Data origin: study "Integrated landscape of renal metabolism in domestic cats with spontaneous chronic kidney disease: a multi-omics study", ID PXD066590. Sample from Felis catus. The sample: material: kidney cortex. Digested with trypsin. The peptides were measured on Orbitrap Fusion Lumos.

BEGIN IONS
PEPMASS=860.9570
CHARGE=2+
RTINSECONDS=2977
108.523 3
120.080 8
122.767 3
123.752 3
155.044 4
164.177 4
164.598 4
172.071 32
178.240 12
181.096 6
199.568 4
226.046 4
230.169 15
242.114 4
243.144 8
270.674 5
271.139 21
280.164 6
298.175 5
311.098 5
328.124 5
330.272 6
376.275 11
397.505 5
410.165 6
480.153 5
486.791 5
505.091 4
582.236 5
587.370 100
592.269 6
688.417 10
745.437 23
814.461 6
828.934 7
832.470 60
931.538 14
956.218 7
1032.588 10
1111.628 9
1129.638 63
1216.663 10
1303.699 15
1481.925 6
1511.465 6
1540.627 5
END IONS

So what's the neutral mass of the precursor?
1719.899 Da [(m/z − 1.00728) × 2].

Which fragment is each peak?
376.275,y1+ +K(+229.16)
587.370,y3+ +PN
688.417,y4+ +T
745.437,y5+ +G
832.470,y6+ +S
931.538,y7+ +V
1032.588,y8+ +T
1129.638,y9+ +P
1216.663,y10+ +S
1303.699,y11+ +S
172.071,b2+ +GN
271.139,b3+ +V
592.269,b6+ +FSS
814.461,y6-H2O+
1111.628,y9-H2O+
155.044,b2-NH3+
243.144,a3+
280.164,int(PTV-H2O)
298.175,int(PTV)
120.080,immonium F
230.169,whole tag

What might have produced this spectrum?
1) GNVFSSPTVSGTPNK(+229.16) (99%)